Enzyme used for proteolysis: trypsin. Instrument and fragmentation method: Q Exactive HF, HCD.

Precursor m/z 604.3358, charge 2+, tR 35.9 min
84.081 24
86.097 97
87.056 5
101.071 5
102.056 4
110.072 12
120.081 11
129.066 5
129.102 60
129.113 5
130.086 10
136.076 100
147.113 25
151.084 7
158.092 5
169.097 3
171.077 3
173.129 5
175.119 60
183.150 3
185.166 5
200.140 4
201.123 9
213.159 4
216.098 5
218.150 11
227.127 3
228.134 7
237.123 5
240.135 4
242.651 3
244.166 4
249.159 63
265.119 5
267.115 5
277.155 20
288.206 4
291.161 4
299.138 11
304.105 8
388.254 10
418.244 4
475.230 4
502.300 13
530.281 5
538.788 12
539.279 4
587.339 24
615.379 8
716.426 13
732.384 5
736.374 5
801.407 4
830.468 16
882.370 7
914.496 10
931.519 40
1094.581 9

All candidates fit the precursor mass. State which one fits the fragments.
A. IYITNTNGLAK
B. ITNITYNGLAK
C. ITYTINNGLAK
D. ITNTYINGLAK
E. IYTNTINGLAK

Candidate E, IYTNTINGLAK. b and y ion matches: 7 for A, 5 for B, 6 for C, 6 for D and 10 for E.

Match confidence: 99%
Explained peaks: 147.113 (y(1)) | 218.150 (y(2)) | 388.254 (y(4)) | 502.300 (y(5)) | 615.379 (y(6)) | 716.426 (y(7)) | 830.468 (y(8)) | 931.519 (y(9)) | 1094.581 (y(10)) | 277.155 (b(2)) | 129.102 (y(1)-H2O) | 130.086 (y(1)-NH3) | 200.140 (y(2)-H2O) | 201.123 (y(2)-NH3) | 914.496 (y(9)-NH3) | 538.788 (y(10)-H2O++) | 539.279 (y(10)-NH3++) | 249.159 (a(2)) | 216.098 (internal TN) | 228.134 (internal IN) | 237.123 (internal YT-CO) | 265.119 (internal YT) | 84.081 (imm(K-NH3)) | 86.097 (imm(L/I)) | 87.056 (imm(N)) | 136.076 (imm(Y))